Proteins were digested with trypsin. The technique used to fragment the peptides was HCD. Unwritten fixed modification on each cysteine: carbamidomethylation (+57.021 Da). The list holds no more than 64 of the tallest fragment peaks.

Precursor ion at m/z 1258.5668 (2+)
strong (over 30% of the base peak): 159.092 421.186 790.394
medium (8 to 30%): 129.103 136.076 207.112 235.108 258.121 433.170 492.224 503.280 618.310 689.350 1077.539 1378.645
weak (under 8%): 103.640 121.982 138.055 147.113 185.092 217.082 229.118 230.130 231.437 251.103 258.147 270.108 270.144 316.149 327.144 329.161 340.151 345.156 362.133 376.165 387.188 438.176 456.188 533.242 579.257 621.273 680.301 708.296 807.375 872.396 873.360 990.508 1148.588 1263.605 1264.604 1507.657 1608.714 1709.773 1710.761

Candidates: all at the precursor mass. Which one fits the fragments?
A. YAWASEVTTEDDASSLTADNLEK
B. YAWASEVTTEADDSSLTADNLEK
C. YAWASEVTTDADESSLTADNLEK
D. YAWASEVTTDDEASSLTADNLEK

A
Match counts for b and y ions: 19 for A, 17 for B, 16 for C and 17 for D.

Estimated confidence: secure, 99%
Peaks accounted for: 129.103 y1-H2O+, 136.076 immonium Y, 147.113 y1+, 159.092 immonium W, 207.112 a2+, 217.082 internal SE, 229.118 internal EV, 235.108 b2+, 258.147 y2-H2O+, 316.149 internal SEV, 327.144 internal WAS-H2O, 329.161 internal AWA, 345.156 internal WAS, 387.188 internal ASEV, 421.186 b3+, 492.224 b4+, 503.280 y4+, 579.257 b5+, 618.310 y5+, 680.301 a6+, 689.350 y6+, 708.296 b6+, 790.394 y7+, 807.375 b7+, 990.508 y9+, 1077.539 y10+, 1148.588 y11+, 1263.605 y12+, 1264.604 y12+ isotope, 1378.645 y13+, 1507.657 y14+, 1608.714 y15+, 1709.773 y16+